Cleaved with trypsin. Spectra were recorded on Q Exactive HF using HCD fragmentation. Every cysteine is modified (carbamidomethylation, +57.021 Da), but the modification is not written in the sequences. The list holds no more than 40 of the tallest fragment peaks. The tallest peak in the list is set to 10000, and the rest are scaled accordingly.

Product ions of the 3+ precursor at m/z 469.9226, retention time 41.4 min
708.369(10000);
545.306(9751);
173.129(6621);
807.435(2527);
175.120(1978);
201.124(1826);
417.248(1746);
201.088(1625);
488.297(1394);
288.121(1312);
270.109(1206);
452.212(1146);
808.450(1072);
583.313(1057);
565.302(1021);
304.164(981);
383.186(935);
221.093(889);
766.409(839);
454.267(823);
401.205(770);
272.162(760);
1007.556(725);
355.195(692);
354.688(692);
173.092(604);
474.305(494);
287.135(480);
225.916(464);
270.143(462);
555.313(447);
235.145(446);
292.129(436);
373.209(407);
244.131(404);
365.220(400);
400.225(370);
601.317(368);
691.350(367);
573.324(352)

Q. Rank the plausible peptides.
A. SIAESIVYGALER
Confidence: very high

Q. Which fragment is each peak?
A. 708.369 y6 | 545.306 y5 | 173.129 a2 | 807.435 y7 | 175.120 y1 | 201.124 b2 | 417.248 y3 | 201.088 int(AE) | 288.121 int(AES) | 270.109 int(AES-H2O) | 583.313 b6-H2O | 304.164 y2 | 221.093 int(YG) | 401.205 b4 | 272.162 b3 | 1007.556 y9 | 354.688 y6++ | 173.092 int(AE-CO) | 287.135 y2-NH3 | 292.129 int(YGA) | 373.209 a4 | 400.225 y3-NH3 | 601.317 b6 | 691.350 y6-NH3 | 573.324 a6